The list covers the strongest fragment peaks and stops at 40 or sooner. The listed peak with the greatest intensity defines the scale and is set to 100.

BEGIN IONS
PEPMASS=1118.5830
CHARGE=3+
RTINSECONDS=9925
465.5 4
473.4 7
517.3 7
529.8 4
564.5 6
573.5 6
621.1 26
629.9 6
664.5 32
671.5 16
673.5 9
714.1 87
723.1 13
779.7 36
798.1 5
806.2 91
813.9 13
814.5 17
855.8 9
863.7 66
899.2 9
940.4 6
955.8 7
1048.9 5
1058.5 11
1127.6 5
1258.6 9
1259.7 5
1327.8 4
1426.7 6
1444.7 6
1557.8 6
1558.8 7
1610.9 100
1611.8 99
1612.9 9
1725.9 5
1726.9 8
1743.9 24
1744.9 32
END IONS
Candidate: (+229.16)-SLSPEDAESLSVLSVPSPDTANQEPTPK(+229.16) - 0.90
Modified residues: a TMT 6/10/11-plex tag on the N-terminus and a TMT 6/10/11-plex tag on K28
Calculated monoisotopic mass: 3352.7292 Da
Precursor error: -0.6 ppm
Bonds covered: 12 of 27
Ions assigned:
* 473.4 = y(2)
* 517.3 = b(3)
* 529.8 = b(8)++
* 573.5 = b(9)++
* 629.9 = b(10)++
* 671.5 = y(4)
* 673.5 = b(11)++
* 714.1 = y(11)++
* 723.1 = b(12)++
* 806.2 = y(13)++
* 813.9 = b(14)-H2O++
* 855.8 = y(14)++
* 863.7 = b(15)-H2O++
* 899.2 = y(15)++
* 1058.5 = b(8)
* 1127.6 = b(9)-H2O
* 1258.6 = b(10)
* 1259.7 = b(10) isotope
* 1327.8 = b(11)-H2O
* 1444.7 = b(12)
* 1557.8 = b(13)
* 1558.8 = b(13) isotope
* 1610.9 = y(13)
* 1611.8 = y(13) isotope
* 1725.9 = b(15)-H2O
* 1743.9 = b(15)

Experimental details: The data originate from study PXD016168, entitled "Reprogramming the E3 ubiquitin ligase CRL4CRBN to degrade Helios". This one is from Homo sapiens. Recorded for this sample: run type: fraction series; strain: Jurkat; material: cells; health: T-cell acute lymphoblastic leukemia cell line; time: 4 hours; tmt channels: vehicle (DMSO) x3, ALV1 1 µM, ALV2 1 µM; fraction: 9. The peptides result from digestion with trypsin. Peptides were fragmented with CID and the spectra were recorded on Orbitrap Fusion Lumos. Fragment masses are of low resolution, good to about 0.5 m/z.